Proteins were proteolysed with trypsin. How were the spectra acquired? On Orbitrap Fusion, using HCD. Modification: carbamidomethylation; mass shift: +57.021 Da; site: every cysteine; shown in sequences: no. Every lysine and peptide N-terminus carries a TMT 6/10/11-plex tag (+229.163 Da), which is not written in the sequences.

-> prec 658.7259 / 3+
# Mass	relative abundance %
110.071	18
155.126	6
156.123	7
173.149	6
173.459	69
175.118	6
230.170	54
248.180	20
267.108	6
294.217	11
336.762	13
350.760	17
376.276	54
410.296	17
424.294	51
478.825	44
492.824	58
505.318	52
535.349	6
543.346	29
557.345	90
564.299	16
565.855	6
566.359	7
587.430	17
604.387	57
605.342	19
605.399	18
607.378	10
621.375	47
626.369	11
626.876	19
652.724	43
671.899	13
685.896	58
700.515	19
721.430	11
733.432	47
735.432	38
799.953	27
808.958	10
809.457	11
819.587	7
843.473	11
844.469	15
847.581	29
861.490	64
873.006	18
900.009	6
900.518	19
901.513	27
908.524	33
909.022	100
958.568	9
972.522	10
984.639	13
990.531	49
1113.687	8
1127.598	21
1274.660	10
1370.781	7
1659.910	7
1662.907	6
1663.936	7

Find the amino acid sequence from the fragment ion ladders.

The precursor at m/z 658.7259, charge 3+, has a neutral mass of 1973.156 Da.

Reading from the C-terminal end, the y series starts at water plus a proton (19.018):
y1 376.276: +357.258 = K(+229.16)
y2 505.318: +129.042 = E
y3 604.387: +99.069 = V
y4 733.432: +129.045 = E
y5 861.490: +128.058 = Q
y6 990.531: +129.041 = E
y7 1127.598: +137.067 = H
y8 1274.660: +147.062 = F
Taking the last y ion from MH+ leaves 699.50 = a gap that fits K(+229.16) + L/I, after taking off the terminal +229.16 (order open)

b ions, from the N-terminus, starting at a proton (1.007):
b1 587.430: +586.423 = K(+229.16) with the terminal +229.16
b2 700.515: +113.085 = L/I
b3 847.581: +147.066 = F
b4 984.639: +137.058 = H
b5 1113.687: +129.048 = E
b7 1370.781: +257.094 = a gap that fits C(+57.02) + P, or E + Q (order open)
What is left from the last b ion to MH+ less water: 585.37 = an unresolved gap

Matched peptide: KLFHEQEVEK. Calculated mass: 1973.155 Da. The masses do not tell L from I, so that choice is not read from the ladders.

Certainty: very high, 99%
Fragment annotation:
m/z 110.071: immonium H
m/z 230.170: whole tag
m/z 267.108: int HE
m/z 294.217: b_1++
m/z 350.760: b_2++
m/z 376.276: y_1
m/z 424.294: b_3++
m/z 492.824: b_4++
m/z 505.318: y_2
m/z 557.345: b_5++
m/z 564.299: y_7++
m/z 587.430: b_1
m/z 604.387: y_3
m/z 621.375: b_6++
m/z 652.724: p-H2O+++
m/z 685.896: b_7++
m/z 700.515: b_2
m/z 733.432: y_4
m/z 735.432: b_8++
m/z 799.953: b_9++
m/z 819.587: a_3
m/z 843.473: y_5-H2O
m/z 844.469: y_5-NH3
m/z 847.581: b_3
m/z 861.490: y_5
m/z 972.522: y_6-H2O
m/z 984.639: b_4
m/z 990.531: y_6
m/z 1113.687: b_5
m/z 1127.598: y_7
m/z 1274.660: y_8
m/z 1370.781: b_7